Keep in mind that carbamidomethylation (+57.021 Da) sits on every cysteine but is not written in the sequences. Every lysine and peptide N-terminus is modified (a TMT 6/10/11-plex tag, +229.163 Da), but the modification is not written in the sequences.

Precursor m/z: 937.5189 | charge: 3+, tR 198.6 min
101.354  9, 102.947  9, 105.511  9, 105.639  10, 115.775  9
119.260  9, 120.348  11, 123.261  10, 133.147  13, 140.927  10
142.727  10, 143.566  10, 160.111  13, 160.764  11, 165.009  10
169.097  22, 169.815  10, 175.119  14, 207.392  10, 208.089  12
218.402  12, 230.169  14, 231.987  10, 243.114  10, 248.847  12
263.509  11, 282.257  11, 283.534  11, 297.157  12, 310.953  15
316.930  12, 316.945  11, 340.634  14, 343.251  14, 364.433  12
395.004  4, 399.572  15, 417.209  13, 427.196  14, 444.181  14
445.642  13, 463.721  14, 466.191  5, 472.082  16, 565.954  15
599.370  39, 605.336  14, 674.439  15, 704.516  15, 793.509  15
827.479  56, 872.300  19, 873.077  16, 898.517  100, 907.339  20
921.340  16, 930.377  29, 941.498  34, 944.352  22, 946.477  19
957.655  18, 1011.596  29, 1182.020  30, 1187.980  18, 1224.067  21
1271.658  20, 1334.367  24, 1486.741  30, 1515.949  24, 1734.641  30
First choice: IQGALDALVLTPATFEPAQIEEVR [fairly confident]
PTMs: only the fixed ones; Theoretical neutral mass: 2809.5429 Da; Mass error: -2.8 ppm; Intensity explained: 29%; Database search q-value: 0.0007; Protein: Interleukin enhancer-binding factor 2 (MGAL_10B013438, A0A8B6HEK0); Protein positions: 83-106; Measured neutral mass: 2809.535 Da
Interpreted peaks: y1 +R at 175.119, y8 at 941.498, y13 at 1486.741, b1 +I at 343.251, b4 +QGA at 599.370, b6 +LD at 827.479, b7 +A at 898.517, b8 +L at 1011.596, internal PATF at 417.209, whole tag at 230.169

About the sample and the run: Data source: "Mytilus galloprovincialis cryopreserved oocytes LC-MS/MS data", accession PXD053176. Species: Mytilus galloprovincialis. Sample details: material: oocytes; multiplexed conditions: seawater control, DMSO 1.5 M, ethylene glycol 1.5 M, each cryoprotectant with flash freezing or monitored slow freezing; fraction: 5. Enzyme used for proteolysis: trypsin. The measurements were made on LTQ Orbitrap Elite.